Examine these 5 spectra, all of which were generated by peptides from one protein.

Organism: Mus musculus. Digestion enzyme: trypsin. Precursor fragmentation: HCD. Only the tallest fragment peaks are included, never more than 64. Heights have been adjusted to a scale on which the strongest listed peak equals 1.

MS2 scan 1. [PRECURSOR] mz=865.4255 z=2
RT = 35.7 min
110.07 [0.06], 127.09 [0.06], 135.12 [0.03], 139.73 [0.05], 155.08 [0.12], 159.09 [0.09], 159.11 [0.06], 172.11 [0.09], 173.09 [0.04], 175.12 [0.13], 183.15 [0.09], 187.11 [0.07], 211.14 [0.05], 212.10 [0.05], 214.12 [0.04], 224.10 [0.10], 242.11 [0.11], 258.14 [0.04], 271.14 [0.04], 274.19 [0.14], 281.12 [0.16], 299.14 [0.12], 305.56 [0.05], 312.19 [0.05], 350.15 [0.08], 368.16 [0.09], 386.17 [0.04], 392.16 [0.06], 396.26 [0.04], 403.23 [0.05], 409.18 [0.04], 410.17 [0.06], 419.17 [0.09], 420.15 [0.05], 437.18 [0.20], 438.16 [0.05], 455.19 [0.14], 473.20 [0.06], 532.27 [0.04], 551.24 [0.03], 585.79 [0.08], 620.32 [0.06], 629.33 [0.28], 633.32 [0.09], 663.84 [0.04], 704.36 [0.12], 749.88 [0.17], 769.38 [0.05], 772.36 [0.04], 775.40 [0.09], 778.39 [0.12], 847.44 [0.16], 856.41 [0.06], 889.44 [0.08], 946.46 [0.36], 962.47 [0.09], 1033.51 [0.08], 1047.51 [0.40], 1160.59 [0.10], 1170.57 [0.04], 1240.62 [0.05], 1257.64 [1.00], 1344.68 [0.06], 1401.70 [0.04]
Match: SSGPGSPLTGNAATEEVR 0.99
Peak labels:
127.09,int(GP-CO)
155.08,int(GP)
173.09,int(AT)
175.12,y1+
183.15,int(PL-CO)
211.14,int(PL)
212.10,int(GPG)
224.10,int(SGP-H2O)
242.11,int(SGP)
274.19,y2+
299.14,int(SGPG)
312.19,int(PLT)
368.16,b5-H2O+
386.17,b5+
403.23,y3+
455.19,b6-H2O+
473.20,b6+
532.27,y4+
620.32,y12-H2O++
629.33,y12++
633.32,y5+
663.84,y13-H2O++
704.36,y6+
749.88,y15++
769.38,y16-H2O++
775.40,y7+
778.39,y16++
856.41,precursor-H2O++
889.44,y8+
946.46,y9+
1047.51,y10+
1160.59,y11+
1240.62,y12-NH3+
1257.64,y12+
1344.68,y13+
1401.70,y14+

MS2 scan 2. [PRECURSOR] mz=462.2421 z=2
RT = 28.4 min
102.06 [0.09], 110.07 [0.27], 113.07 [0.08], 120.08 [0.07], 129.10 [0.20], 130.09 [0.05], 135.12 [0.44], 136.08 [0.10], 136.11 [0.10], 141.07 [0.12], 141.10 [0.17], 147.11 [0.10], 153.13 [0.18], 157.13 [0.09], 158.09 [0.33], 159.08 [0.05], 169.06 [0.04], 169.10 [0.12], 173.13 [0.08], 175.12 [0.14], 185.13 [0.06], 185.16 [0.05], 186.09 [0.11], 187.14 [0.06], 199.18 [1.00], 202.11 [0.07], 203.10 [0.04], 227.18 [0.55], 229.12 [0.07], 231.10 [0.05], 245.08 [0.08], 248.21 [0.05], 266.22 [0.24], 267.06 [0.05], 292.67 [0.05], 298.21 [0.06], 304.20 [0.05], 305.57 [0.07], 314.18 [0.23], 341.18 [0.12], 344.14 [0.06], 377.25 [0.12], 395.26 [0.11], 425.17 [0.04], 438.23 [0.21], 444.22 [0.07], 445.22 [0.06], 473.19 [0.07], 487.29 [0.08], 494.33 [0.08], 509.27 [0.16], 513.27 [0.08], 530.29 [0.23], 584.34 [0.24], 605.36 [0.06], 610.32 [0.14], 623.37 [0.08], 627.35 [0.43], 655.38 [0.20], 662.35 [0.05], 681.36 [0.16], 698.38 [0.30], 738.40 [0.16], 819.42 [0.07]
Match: NADEVELK[Label:13C(6)] 0.99
Peak labels:
102.06,imm. E
135.12,y1-H2O+
136.11,y1-NH3+
153.13,y1+
158.09,a2+
169.06,b2-NH3+
186.09,b2+
248.21,y2-H2O+
266.22,y2+
377.25,y3-H2O+
395.26,y3+
494.33,y4+
605.36,y5-H2O+
623.37,y5+
738.40,y6+

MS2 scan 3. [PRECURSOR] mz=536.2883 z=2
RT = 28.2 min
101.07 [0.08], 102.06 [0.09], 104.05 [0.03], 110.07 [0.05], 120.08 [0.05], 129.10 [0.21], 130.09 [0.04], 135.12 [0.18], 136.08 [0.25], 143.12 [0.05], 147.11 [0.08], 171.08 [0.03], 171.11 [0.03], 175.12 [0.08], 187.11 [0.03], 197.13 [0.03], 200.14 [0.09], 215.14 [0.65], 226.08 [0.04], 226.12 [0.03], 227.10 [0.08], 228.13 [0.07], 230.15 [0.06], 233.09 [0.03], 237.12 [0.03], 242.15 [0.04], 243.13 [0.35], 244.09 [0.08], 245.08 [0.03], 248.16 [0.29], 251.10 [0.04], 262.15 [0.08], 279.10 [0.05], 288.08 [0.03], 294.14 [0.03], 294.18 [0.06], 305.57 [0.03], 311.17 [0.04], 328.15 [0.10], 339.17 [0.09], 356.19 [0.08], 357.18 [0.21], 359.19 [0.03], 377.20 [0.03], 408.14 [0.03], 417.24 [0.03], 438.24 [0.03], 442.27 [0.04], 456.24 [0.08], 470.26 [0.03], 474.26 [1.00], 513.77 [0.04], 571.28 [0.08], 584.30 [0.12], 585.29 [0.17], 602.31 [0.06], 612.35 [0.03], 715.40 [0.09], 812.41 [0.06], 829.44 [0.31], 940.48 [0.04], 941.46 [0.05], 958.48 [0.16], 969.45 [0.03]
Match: IENLQPETK 0.99
Peak labels:
101.07,imm. Q
102.06,imm. E
129.10,y1-H2O+
130.09,y1-NH3+
147.11,y1+
200.14,int(NL-CO)
215.14,a2+
226.08,int(EN-H2O)
226.12,int(QP)
227.10,int(PE)
228.13,int(NL)
230.15,y2-H2O+
242.15,int(LQ)
243.13,b2+
244.09,int(EN)
248.16,y2+
328.15,int(PET)
339.17,b3-H2O+
356.19,int(NLQ)
357.18,b3+
359.19,y3-H2O+
377.20,y3+
442.27,a4+
456.24,y4-H2O+
470.26,b4+
474.26,y4+
584.30,y5-H2O+
585.29,y5-NH3+
602.31,y5+
715.40,y6+
812.41,y7-NH3+
829.44,y7+
940.48,y8-H2O+
941.46,y8-NH3+
958.48,y8+

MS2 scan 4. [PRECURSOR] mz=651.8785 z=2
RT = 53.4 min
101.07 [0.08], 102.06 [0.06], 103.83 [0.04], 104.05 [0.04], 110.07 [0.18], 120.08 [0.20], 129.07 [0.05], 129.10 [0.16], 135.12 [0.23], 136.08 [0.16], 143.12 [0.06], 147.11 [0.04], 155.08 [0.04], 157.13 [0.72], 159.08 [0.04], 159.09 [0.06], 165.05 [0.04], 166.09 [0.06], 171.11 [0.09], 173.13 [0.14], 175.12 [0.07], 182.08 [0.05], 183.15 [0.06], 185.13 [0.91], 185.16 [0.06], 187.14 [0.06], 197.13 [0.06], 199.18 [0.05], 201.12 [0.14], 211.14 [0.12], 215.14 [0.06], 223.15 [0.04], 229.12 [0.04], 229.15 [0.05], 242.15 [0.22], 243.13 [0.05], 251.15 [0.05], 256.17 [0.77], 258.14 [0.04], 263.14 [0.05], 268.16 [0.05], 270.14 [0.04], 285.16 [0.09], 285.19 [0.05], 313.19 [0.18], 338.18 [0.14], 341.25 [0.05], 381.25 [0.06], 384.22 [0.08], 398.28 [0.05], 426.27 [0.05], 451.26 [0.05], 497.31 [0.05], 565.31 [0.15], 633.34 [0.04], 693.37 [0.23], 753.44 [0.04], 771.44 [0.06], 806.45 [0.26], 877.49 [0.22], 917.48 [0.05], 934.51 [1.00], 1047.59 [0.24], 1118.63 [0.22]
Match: ALALGALQNIRY 0.99
Peak labels:
101.07,imm. Q
129.07,int(GA)
136.08,imm. Y
143.12,int(LG-CO)
157.13,a2+
171.11,int(LG)
182.08,y1+
185.13,b2+
242.15,int(LQ)
256.17,b3+
313.19,int(ALQ)
338.18,y2+
398.28,a5+
426.27,b5+
451.26,y3+
497.31,b6+
565.31,y4+
693.37,y5+
806.45,y6+
877.49,y7+
917.48,y8-NH3+
934.51,y8+
1047.59,y9+
1118.63,y10+

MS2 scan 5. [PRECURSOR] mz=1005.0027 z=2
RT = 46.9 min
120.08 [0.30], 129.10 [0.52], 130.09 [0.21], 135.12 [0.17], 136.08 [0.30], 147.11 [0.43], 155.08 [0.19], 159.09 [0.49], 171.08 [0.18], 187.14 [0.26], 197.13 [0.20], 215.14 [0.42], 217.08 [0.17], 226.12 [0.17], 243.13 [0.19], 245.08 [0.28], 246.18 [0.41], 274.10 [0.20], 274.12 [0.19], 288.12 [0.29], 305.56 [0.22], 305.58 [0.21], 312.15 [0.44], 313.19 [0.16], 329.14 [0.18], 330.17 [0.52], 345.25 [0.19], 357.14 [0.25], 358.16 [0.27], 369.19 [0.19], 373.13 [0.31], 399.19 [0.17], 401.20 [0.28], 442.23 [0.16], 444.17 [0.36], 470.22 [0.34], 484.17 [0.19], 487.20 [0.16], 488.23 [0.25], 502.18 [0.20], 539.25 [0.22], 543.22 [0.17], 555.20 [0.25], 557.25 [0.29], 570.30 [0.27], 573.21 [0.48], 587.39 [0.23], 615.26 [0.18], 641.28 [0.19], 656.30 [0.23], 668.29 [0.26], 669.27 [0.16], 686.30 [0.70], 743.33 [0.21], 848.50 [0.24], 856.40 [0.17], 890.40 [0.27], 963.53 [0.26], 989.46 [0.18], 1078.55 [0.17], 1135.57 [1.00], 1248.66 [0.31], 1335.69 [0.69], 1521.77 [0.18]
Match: LTDASWSIGDDNFNKVVK 0.99
Peak labels:
120.08,imm. F
129.10,y1-H2O+
130.09,y1-NH3+
147.11,y1+
159.09,imm. W
187.14,a2+
197.13,b2-H2O+
215.14,b2+
217.08,int(TD)
246.18,y2+
274.10,int(DAS)
274.12,int(SW)
288.12,int(TDA)
312.15,b3-H2O+
330.17,b3+
345.25,y3+
401.20,b4+
470.22,b5-H2O+
488.23,b5+
587.39,y5+
656.30,b6-H2O+
743.33,b7-H2O+
848.50,y7+
963.53,y8+
1078.55,y9+
1135.57,y10+
1248.66,y11+
1335.69,y12+
1521.77,y13+

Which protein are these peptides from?
Collagen alpha-1(XII) chain (Col12a1, Q60847).